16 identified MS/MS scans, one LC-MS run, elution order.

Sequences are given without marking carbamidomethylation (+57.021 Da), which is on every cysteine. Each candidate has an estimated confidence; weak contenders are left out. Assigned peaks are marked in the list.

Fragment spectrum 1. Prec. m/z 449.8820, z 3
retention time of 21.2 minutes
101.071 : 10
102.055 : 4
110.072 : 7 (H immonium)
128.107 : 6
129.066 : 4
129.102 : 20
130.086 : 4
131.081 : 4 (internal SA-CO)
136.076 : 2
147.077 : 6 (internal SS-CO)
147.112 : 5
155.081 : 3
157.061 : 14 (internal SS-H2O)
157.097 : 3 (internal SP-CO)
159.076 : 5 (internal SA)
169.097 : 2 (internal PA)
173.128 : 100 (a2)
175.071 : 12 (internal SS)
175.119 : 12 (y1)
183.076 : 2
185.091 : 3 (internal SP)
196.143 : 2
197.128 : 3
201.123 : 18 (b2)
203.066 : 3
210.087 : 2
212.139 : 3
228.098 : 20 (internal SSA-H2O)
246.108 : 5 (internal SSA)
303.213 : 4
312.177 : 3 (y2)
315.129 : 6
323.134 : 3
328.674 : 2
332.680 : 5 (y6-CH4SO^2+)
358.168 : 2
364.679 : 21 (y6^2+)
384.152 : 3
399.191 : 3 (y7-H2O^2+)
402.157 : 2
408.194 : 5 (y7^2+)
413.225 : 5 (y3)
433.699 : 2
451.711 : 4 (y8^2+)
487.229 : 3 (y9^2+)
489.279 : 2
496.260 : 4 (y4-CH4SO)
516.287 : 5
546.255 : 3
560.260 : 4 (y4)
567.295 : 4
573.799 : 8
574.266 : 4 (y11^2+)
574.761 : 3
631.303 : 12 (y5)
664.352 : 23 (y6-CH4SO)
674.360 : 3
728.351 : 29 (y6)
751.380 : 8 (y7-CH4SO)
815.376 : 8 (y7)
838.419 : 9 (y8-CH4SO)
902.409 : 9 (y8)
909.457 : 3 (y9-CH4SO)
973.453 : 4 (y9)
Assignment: TVSSASSPAM(ox)THR
Certainty: very strong
Formula: C53H90N18O21S; Backbone bonds with an ion: 10 of 12; From protein: Anion exchange protein (Slc4a4, A7E1Z5)

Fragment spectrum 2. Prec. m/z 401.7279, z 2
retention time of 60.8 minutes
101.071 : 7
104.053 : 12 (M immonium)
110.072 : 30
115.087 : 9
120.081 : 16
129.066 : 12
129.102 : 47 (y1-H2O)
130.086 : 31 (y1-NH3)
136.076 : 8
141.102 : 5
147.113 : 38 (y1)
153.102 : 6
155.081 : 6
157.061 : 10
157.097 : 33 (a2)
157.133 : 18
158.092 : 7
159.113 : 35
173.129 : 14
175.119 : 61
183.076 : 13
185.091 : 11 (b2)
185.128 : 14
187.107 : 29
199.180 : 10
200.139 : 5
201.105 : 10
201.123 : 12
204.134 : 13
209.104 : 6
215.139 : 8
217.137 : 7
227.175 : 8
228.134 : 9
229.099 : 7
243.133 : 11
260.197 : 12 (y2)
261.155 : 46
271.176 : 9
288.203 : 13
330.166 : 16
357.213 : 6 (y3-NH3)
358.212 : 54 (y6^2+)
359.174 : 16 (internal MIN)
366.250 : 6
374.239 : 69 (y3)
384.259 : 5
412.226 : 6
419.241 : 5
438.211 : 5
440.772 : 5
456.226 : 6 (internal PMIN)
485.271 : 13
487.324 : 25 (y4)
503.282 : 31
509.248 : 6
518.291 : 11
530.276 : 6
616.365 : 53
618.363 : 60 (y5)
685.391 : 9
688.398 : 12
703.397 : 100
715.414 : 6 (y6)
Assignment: SPMINLK
Certainty: very strong
Formula: C35H63N9O10S; Backbone bonds with an ion: 6 of 6

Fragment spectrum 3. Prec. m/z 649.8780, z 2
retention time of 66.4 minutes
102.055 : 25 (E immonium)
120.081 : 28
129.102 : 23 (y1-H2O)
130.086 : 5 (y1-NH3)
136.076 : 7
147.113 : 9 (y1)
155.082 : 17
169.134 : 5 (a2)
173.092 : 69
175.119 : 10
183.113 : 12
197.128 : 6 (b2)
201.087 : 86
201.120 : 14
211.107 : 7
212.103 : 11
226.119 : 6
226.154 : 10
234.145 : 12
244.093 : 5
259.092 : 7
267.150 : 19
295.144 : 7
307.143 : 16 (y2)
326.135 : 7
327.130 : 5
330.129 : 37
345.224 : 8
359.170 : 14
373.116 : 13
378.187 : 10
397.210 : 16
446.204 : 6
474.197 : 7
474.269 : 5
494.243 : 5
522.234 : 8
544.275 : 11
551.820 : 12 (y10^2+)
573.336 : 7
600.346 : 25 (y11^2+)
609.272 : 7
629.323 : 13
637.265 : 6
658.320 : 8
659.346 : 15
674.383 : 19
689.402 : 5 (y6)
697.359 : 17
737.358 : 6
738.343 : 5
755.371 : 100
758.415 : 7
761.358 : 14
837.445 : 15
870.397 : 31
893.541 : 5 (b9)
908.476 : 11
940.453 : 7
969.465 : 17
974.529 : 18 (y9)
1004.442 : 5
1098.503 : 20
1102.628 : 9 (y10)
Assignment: VPKGEVGLLVCK
Certainty: strong
Formula: C58H103N15O16S; Backbone bonds with an ion: 7 of 11; From protein: Long-chain fatty acid transport protein 2 (Slc27a2, O35488)
Likely co-fragmented peptide: AEEVDPNFYSK [z=2] - 201.087 -> b2; 234.145 -> y2; 330.129 -> b3; 397.210 -> y3; 544.275 -> y4; 658.320 -> y5; 755.371 -> y6; 870.397 -> y7; 969.465 -> y8; 1098.503 -> y9

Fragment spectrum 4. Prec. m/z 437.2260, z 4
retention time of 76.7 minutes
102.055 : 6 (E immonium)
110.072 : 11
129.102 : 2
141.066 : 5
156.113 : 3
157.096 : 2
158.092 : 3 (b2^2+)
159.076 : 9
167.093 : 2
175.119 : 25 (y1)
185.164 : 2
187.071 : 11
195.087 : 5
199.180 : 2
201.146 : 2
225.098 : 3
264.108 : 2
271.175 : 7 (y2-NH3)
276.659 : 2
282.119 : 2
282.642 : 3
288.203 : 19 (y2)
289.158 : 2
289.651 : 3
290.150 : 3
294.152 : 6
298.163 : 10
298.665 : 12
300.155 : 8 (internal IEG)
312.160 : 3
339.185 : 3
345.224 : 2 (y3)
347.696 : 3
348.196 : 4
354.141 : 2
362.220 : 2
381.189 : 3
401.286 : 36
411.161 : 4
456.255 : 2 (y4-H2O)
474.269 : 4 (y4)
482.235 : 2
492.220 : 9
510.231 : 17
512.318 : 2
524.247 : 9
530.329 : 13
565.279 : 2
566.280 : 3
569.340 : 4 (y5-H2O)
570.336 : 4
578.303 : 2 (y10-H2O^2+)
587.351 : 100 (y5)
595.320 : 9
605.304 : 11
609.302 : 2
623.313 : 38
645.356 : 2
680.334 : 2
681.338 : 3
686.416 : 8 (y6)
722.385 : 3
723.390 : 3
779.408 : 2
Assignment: KWEEDRDTVIEGLR
Certainty: very strong
Formula: C75H120N22O26; Backbone bonds with an ion: 7 of 13; From protein: 1-acyl-sn-glycerol-3-phosphate acyltransferase gamma (Agpat3, Q9D517)

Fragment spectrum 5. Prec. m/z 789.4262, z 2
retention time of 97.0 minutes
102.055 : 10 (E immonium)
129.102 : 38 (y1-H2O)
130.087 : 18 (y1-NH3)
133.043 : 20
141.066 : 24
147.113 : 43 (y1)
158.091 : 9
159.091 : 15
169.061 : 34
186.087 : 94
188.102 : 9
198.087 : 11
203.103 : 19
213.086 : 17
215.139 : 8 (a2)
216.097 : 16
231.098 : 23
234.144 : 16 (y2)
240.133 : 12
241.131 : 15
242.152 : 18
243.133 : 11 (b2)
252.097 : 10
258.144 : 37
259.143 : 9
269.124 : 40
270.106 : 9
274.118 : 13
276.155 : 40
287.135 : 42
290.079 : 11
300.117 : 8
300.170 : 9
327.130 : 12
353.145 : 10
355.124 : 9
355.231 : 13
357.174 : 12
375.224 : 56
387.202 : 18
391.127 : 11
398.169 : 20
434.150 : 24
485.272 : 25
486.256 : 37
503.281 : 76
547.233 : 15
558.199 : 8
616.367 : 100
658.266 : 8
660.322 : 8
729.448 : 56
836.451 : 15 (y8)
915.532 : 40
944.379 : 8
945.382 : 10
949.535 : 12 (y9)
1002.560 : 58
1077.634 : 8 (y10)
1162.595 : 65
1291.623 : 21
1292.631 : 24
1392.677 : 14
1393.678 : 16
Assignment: IEEEKISMASLLSK
Certainty: strong
Formula: C68H120N16O24S; Backbone bonds with an ion: 6 of 13; From protein: Solute carrier family 12 member 1 (Slc12a1, P55014)
Likely co-fragmented peptide: ANTECSWIIQVEK [z=2] - 186.087 -> b2; 276.155 -> y2; 287.135 -> b3; 375.224 -> y3; 503.281 -> y4; 616.367 -> y5; 729.448 -> y6; 915.532 -> y7; 1002.560 -> y8; 1162.595 -> y9; 1291.623 -> y10; 1392.677 -> y11

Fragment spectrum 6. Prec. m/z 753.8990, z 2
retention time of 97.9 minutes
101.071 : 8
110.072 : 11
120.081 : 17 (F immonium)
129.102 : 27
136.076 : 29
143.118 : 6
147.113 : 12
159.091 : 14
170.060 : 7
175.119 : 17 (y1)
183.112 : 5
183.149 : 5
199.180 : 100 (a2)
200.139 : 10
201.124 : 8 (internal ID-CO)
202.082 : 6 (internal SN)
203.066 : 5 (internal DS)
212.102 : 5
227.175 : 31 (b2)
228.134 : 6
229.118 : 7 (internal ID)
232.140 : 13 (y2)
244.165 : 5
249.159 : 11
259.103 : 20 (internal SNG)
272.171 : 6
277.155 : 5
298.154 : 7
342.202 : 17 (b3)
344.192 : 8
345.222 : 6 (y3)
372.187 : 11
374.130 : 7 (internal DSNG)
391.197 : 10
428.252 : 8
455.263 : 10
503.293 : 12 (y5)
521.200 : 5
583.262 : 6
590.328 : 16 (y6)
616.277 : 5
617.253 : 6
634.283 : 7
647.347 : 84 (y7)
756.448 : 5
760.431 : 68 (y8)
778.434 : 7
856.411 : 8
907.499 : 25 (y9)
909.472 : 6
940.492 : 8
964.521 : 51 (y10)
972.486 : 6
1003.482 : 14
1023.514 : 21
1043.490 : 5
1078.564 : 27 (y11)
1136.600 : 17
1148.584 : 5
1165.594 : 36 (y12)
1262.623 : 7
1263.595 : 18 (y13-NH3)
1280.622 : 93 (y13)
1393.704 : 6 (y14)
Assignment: IIDSNGFLGSGTLGR
Certainty: very strong
Formula: C65H107N19O22; Backbone bonds with an ion: 13 of 14; From protein: Klotho (Kl, O35082)

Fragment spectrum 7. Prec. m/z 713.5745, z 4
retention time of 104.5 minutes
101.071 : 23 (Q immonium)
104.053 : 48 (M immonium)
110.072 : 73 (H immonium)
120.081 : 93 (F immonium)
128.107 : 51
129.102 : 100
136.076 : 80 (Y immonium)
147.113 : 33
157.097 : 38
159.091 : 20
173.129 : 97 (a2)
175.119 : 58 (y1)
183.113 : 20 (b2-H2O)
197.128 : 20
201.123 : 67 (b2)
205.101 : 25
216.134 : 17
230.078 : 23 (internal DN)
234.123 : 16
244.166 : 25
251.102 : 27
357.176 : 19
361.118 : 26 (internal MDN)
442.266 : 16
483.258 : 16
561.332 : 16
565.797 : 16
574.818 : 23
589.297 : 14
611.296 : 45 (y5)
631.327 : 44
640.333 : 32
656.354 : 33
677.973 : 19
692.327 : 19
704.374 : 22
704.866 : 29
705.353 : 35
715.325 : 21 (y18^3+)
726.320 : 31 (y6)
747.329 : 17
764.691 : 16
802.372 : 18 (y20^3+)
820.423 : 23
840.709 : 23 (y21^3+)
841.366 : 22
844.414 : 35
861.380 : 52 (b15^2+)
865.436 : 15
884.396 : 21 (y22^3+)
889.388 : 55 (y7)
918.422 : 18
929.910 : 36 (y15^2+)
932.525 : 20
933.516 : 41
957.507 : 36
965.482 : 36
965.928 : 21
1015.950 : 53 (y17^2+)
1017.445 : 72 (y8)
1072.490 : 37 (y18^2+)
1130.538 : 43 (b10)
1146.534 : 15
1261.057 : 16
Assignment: VTMDNFLTAHHEMGHIQYDMAYAR
Certainty: very strong
Formula: C124H183N35O37S3; Backbone bonds with an ion: 13 of 23; From protein: Angiotensin-converting enzyme 2 (Ace2, Q8R0I0)

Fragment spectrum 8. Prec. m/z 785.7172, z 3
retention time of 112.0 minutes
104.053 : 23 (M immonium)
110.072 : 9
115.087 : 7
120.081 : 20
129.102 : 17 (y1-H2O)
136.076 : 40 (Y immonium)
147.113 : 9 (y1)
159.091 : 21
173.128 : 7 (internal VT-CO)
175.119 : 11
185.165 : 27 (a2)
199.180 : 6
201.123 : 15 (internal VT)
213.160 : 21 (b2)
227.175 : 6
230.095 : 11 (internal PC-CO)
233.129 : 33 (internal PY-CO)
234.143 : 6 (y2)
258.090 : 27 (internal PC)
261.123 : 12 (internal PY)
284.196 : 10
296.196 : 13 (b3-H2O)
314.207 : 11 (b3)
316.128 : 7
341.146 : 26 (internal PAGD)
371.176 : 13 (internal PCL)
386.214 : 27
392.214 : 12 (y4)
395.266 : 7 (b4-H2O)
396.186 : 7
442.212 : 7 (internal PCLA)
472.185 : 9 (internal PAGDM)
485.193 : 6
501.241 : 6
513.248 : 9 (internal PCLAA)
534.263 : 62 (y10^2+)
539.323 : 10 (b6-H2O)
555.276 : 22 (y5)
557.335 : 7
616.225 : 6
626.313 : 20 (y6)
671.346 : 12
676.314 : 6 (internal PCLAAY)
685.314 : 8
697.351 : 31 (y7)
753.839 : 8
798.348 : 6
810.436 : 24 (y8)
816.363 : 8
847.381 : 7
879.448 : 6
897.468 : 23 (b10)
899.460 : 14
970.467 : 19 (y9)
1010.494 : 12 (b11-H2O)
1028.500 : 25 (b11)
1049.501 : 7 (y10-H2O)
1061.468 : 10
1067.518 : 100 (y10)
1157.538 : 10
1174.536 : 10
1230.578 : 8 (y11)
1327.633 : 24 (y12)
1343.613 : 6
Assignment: IVTVGSPAGDMPYPCLAAYGTSK
Certainty: very strong
Formula: C104H163N25O33S2; Backbone bonds with an ion: 14 of 22; From protein: 11-beta-hydroxysteroid dehydrogenase type 2 (Hsd11b2, P51661)

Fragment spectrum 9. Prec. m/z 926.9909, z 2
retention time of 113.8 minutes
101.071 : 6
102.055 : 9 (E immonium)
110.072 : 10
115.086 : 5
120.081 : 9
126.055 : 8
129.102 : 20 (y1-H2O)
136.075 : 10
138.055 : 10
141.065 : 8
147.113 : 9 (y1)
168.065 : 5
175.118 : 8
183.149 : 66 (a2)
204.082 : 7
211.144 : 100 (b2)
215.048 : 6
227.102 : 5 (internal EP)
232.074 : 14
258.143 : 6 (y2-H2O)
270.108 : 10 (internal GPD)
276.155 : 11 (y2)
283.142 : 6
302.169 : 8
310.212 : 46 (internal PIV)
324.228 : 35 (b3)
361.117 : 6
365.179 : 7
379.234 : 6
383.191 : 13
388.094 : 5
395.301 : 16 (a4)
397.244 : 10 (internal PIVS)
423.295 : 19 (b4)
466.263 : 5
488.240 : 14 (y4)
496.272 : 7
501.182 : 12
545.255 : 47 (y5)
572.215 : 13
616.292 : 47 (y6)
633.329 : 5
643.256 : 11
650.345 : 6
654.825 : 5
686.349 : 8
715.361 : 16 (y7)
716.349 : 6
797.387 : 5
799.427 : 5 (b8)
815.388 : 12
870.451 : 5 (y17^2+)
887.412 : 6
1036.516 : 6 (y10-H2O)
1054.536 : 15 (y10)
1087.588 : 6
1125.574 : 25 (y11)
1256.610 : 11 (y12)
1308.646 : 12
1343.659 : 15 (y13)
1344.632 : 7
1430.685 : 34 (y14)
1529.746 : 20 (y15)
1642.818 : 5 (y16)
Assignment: IPIVSSMAEPLVAGPDEK
Certainty: very strong
Formula: C82H137N19O27S; Backbone bonds with an ion: 14 of 17; From protein: Na(+)/H(+) exchange regulatory cofactor NHE-RF3 (Pdzk1, Q9JIL4)

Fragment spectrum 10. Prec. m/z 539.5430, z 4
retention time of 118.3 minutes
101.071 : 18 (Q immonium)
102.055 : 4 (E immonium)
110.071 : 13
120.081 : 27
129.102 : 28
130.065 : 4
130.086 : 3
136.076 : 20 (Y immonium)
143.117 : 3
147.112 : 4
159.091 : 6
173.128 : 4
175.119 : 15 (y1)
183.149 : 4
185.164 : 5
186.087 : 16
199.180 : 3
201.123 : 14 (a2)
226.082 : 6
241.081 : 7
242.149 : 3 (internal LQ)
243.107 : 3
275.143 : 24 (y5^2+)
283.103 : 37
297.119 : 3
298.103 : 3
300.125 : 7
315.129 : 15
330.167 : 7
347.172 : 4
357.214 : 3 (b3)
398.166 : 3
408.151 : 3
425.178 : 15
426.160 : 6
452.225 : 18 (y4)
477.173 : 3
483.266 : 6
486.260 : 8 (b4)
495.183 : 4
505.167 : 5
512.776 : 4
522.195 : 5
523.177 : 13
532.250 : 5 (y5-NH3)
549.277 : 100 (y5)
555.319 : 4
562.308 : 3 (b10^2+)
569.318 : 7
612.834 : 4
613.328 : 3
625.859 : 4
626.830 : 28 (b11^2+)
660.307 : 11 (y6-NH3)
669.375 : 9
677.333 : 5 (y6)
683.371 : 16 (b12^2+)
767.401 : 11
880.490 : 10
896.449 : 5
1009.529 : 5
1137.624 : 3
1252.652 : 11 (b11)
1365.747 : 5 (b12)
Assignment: DLKEPDRIVGELLQPGGYR
Certainty: very strong
Formula: C95H155N27O30; Backbone bonds with an ion: 9 of 18; From protein: Squalene monooxygenase (Sqle, P52019)

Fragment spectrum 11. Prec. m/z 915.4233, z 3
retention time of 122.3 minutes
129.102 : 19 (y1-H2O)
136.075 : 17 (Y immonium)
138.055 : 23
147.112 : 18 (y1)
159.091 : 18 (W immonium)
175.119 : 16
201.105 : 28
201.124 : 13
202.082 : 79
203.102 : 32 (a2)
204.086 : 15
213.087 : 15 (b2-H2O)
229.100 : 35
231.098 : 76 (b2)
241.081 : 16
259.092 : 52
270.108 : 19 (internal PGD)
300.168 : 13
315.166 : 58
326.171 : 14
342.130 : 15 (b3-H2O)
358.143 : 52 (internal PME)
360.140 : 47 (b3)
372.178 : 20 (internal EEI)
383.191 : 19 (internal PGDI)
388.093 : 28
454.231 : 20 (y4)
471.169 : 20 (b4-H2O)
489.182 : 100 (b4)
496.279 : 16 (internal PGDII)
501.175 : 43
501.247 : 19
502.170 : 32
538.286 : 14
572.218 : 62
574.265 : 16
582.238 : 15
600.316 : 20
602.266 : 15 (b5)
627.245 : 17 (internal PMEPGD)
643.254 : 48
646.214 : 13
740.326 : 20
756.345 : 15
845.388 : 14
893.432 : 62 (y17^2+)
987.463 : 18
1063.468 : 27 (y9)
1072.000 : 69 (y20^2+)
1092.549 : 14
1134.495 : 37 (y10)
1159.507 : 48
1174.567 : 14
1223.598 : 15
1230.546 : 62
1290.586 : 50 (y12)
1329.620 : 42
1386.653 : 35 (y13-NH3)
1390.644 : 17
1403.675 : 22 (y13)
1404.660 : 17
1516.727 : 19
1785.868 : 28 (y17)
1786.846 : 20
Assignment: TEEEIPMEPGDIIGVAGNHWDGYSK
Certainty: very strong
Formula: C120H178N30O42S; Backbone bonds with an ion: 11 of 24; From protein: Alpha-(1,6)-fucosyltransferase (Fut8, Q9WTS2)
Likely co-fragmented peptide: SNIWVAGDAACFYDIK [z=2] - 202.082 -> b2; 315.166 -> b3; 501.247 -> b4; 538.286 -> y4; 600.316 -> b5; 845.388 -> y6; 987.463 -> y8; 1159.507 -> y10; 1230.546 -> y11; 1329.620 -> y12

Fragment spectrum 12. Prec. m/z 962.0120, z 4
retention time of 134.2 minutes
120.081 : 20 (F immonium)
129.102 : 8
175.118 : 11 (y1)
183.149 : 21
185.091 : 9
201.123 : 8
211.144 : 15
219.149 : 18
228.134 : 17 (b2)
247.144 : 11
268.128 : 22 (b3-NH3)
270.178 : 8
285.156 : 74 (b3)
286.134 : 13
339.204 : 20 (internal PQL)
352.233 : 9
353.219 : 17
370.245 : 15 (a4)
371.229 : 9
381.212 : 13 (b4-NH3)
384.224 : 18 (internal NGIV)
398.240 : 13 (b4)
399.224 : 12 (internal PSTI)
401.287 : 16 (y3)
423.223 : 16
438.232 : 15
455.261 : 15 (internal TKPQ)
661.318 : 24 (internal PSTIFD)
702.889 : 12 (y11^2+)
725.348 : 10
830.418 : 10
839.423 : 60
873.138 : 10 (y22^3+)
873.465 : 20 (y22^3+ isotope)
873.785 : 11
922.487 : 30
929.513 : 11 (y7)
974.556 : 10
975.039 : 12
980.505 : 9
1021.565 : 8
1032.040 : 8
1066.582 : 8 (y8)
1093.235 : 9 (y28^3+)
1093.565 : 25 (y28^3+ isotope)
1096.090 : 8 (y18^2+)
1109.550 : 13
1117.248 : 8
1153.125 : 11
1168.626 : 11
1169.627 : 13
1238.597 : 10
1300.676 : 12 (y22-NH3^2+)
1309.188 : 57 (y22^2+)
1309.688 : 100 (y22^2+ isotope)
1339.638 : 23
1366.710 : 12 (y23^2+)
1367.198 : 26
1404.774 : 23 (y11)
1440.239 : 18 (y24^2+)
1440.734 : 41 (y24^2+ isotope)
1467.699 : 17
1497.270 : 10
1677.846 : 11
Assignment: INGIVAPSTIFDPSELQDLNSTKPQLHHIYDLIR
Certainty: strong
Formula: C173H274N46O53; Backbone bonds with an ion: 13 of 33; From protein: Organic cation/carnitine transporter 2 (Slc22a5, Q9Z0E8)

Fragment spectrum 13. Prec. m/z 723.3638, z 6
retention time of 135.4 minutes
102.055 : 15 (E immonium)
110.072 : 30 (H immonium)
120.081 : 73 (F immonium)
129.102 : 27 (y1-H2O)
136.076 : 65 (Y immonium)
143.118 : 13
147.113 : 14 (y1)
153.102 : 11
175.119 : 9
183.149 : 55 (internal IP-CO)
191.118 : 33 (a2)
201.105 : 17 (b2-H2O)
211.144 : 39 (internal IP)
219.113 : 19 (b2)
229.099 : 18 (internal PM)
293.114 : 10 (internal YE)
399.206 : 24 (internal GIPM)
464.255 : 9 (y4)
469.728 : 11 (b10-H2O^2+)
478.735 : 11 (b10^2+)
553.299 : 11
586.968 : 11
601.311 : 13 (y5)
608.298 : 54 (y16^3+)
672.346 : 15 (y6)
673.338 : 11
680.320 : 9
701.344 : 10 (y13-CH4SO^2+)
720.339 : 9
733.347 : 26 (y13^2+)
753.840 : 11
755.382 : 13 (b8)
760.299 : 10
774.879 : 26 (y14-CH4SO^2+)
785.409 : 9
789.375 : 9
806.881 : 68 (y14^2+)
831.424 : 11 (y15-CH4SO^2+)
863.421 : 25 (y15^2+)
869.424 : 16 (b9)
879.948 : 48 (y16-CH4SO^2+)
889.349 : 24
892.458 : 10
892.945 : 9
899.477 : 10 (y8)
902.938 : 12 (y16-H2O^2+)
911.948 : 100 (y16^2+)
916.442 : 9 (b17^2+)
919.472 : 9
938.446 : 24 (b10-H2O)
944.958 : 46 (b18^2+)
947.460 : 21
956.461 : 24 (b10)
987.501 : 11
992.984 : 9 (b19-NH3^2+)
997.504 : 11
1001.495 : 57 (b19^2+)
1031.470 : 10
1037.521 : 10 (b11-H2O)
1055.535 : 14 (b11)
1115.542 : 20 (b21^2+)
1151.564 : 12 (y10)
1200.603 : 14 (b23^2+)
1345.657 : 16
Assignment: AFITHGGANSVYEAIYHGIPMIGIPLFGEQHDNIAHM(ox)VAK
Certainty: very strong
Formula: C197H296N52O55S2; Backbone bonds with an ion: 20 of 39; From protein: UDP-glucuronosyltransferase (Ugt2b37, Q8VCN3)

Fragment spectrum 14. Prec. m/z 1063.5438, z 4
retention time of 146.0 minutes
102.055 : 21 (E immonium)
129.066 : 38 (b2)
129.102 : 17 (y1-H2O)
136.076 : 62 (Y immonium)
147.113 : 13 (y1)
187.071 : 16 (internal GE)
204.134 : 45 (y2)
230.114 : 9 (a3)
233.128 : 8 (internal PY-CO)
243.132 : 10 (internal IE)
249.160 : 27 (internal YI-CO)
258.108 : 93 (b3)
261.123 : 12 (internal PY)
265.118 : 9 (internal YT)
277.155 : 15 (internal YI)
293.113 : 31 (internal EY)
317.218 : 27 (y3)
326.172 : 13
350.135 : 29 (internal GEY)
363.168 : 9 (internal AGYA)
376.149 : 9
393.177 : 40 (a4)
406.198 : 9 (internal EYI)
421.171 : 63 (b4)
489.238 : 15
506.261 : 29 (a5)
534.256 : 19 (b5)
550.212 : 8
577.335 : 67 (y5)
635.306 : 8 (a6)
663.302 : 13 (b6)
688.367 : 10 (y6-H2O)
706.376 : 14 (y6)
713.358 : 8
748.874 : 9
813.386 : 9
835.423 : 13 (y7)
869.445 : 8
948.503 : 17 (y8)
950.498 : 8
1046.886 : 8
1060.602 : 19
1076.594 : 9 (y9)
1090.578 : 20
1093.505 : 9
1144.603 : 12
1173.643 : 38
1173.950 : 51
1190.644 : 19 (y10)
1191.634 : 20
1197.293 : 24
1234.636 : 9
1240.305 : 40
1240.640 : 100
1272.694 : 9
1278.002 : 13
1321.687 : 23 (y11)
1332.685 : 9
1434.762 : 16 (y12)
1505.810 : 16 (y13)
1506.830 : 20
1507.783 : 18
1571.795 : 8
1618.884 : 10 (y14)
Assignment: AGEYIEASYMNLQRPYTVAIAGYALALMNKLEEPYLGK
Certainty: strong
Formula: C194H300N46O57S2; Backbone bonds with an ion: 18 of 37; From protein: Complement C3 (C3, P01027)

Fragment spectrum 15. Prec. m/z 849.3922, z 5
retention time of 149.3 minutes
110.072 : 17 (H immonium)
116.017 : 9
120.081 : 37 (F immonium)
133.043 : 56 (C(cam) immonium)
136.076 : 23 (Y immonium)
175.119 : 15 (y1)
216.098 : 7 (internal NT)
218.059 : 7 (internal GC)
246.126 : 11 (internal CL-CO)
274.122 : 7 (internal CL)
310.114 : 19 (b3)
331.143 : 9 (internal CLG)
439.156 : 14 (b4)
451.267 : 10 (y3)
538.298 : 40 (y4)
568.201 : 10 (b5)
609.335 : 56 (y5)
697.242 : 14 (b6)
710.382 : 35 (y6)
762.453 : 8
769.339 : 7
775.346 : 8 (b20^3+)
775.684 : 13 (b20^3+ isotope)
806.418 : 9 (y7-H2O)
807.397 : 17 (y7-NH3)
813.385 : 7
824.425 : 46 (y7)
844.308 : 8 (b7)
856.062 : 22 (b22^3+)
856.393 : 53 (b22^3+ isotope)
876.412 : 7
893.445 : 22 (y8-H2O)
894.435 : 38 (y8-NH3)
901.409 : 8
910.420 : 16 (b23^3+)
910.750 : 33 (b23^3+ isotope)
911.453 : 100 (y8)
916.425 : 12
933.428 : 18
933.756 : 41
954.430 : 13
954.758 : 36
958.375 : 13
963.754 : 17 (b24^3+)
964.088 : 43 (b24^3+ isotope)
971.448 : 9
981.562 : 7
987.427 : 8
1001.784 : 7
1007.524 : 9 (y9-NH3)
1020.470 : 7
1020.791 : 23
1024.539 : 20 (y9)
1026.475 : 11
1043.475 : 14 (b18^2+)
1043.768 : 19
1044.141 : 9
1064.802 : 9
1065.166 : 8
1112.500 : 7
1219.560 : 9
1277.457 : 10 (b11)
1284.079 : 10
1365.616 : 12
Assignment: DGHEEEFNFGDIFVHQAIHTIEYCLGCISNTASYLR
Certainty: very strong
Formula: C187H272N50O60S2; Backbone bonds with an ion: 19 of 35; From protein: V-type proton ATPase 116 kDa subunit a 4 (Atp6v0a4, Q920R6)

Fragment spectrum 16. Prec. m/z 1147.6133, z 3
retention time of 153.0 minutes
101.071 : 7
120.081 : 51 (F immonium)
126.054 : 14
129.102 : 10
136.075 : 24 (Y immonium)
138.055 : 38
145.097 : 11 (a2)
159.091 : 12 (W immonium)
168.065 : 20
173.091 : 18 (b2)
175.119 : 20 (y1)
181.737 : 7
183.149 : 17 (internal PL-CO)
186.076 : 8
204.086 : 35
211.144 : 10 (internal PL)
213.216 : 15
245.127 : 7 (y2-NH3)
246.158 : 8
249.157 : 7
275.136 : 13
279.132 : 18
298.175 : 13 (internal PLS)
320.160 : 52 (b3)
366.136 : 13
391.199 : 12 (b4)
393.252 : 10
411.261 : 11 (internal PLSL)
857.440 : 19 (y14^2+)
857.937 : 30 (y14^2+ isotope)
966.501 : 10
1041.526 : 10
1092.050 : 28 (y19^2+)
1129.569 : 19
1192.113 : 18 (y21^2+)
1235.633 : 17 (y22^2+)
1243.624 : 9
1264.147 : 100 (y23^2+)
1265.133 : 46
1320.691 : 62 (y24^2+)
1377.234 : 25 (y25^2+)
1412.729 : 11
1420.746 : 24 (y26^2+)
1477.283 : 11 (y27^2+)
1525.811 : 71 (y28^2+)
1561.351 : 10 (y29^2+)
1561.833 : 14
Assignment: TAFAPLSLLGSSLGLALDWVSRNIYYTTPASR
Certainty: strong
Formula: C158H246N40O46; Backbone bonds with an ion: 13 of 31; From protein: Low-density lipoprotein receptor-related protein 2 (Lrp2, A2ARV4)

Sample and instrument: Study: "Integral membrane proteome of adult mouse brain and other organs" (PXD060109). Source organism: Mus musculus. Protein digestion was performed with trypsin.